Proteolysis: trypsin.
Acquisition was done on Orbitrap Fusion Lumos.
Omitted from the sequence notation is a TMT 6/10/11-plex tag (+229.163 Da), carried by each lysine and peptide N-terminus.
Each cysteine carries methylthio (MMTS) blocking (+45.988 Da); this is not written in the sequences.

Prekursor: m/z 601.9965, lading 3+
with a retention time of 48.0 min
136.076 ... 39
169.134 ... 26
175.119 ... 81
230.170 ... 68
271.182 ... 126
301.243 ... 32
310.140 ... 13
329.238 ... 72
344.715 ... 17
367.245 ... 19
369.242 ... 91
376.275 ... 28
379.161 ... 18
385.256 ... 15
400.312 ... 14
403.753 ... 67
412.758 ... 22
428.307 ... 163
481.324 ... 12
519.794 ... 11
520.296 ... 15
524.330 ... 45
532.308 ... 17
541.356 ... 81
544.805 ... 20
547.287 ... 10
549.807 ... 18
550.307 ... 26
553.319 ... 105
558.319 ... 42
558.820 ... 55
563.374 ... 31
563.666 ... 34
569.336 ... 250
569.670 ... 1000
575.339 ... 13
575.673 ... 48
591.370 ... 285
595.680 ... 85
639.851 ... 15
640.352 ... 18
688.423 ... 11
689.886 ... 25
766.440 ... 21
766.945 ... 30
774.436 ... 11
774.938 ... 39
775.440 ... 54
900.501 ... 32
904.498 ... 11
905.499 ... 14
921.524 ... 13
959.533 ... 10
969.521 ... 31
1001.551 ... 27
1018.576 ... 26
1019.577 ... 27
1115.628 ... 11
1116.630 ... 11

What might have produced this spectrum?
VVYPPDS[Phospho]PVPLRR (confidence 0.99)

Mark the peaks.
b3 591.370 | precursor-H3PO4³⁺ 569.336 | b2 428.307 | y4²⁺ 271.182 | y6²⁺ 369.242 | y1 175.119 | y4 541.356 | b1 329.238 | whole tag 230.170 | y7-H3PO4²⁺ 403.753 | y10-H3PO4²⁺ 13C 558.820 | y4-NH3 524.330 | y10-H3PO4²⁺ 558.319 | Imm-Y 136.076 | a1 301.243 | b6 900.501 | b7-H3PO4 969.521 | a3 563.374 | b12-H3PO4²⁺ 13C 766.945 | y9-H3PO4 13C 1019.577 | y9-H3PO4 1018.576 | b12-H3PO4²⁺ 766.440 | int PLR 367.245 | y11-H3PO4²⁺ 13C 640.352 | y11-H3PO4²⁺ 639.851 | a2 400.312 | y8-H3PO4 921.524 | int PPD 310.140 | y10-H3PO4 13C 1116.630 | y10-H3PO4 1115.628 | b4 688.423